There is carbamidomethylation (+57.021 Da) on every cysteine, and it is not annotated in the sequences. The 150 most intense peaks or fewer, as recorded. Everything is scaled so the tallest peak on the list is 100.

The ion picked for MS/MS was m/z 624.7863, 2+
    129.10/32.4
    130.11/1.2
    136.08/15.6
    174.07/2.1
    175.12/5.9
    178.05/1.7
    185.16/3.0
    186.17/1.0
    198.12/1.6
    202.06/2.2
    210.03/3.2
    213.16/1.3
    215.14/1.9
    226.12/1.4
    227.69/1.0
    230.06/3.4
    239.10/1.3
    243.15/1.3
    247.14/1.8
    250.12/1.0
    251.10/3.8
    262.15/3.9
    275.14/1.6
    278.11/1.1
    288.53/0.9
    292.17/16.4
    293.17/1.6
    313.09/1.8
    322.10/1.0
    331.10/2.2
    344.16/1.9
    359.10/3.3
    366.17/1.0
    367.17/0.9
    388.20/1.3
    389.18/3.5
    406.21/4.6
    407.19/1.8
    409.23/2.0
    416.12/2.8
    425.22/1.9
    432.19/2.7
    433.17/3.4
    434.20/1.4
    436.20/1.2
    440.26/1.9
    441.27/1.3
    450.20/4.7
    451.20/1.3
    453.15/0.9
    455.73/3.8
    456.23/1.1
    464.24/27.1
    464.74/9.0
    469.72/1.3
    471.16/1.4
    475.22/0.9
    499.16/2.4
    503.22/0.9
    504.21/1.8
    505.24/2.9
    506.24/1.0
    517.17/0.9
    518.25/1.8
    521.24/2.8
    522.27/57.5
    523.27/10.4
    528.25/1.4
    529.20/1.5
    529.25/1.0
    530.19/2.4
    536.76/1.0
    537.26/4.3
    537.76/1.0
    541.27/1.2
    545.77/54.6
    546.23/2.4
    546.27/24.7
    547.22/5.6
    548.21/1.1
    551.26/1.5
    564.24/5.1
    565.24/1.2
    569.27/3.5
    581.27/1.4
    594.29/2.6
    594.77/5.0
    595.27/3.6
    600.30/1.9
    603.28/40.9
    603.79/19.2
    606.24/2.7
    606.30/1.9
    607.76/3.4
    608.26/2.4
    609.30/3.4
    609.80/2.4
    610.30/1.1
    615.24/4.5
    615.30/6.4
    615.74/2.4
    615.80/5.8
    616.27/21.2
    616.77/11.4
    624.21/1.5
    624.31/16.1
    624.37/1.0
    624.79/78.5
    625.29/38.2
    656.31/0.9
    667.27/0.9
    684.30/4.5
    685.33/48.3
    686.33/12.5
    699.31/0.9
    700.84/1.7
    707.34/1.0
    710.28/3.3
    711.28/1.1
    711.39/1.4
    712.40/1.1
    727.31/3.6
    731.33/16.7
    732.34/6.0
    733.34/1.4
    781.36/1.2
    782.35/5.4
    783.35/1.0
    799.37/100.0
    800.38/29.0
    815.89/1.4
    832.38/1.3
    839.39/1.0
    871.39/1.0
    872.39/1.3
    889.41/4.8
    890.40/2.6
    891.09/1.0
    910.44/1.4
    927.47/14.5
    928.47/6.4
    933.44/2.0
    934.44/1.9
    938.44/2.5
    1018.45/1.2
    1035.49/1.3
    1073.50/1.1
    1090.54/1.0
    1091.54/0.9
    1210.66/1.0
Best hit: [+43.0058]-DYKNYPYSR (prob. 80%)
Observed mass: 1247.558 Da
Ion assignments: 175.12 (y(1) +R), 262.15 (y(2) +S), 425.22 (y(3) +Y), 522.27 (y(4) +P), 685.33 (y(5) +Y), 799.37 (y(6) +N), 927.47 (y(7) +K), 464.24 (y(7)(2+)), 545.77 (y(8)(2+) +Y), 322.10 (b(2) +[+43.0058]-DY), 450.20 (b(3) +K), 564.24 (b(4) +N), 727.31 (b(5) +Y), 505.24 (y(4)-NH3), 781.36 (y(6)-H2O), 782.35 (y(6)-NH3), 910.44 (y(7)-NH3), 455.73 (y(7)-NH3(2+)), 536.76 (y(8)-H2O(2+)), 537.26 (y(8)-NH3(2+)), 432.19 (b(3)-H2O), 433.17 (b(3)-NH3), 546.23 (b(4)-H2O), 547.22 (b(4)-NH3), 710.28 (b(5)-NH3), 699.31 (a(5)), 616.27 (p-NH3(2+)), 624.79 (p(2+)), 243.15 (int. KN), 250.12 (int. NY-CO), 251.10 (int. YS), 278.11 (int. NY), 292.17 (int. YK), 406.21 (int. YKN), 569.27 (int. YKNY), 136.08 (imm(Y)), 293.17 (int. YK M+1), 451.20 (b(3) M+1), 456.23 (y(7)-NH3(2+) M+1), 464.74 (y(7)(2+) M+1), 506.24 (y(4)-NH3 M+1), 523.27 (y(4) M+1), 537.76 (y(8)-NH3(2+) M+1), 546.27 (y(8)(2+) M+1), 548.21 (b(4)-NH3 M+1), 565.24 (b(4) M+1), 616.77 (p-NH3(2+) M+1), 625.29 (p(2+) M+1), 686.33 (y(5) M+1), 711.28 (b(5)-NH3 M+1), 783.35 (y(6)-NH3 M+1), 800.38 (y(6) M+1), 928.47 (y(7) M+1)

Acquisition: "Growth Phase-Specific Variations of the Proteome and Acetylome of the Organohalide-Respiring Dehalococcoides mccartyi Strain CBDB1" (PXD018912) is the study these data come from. The sample was obtained from Dehalococcoides mccartyi CBDB1. Conditions of this sample: strain: CBDB1; material: cells; medium: carbonate-buffered synthetic medium with acetate, hydrogen and 1,2,3-trichlorobenzene. The digesting enzyme was trypsin.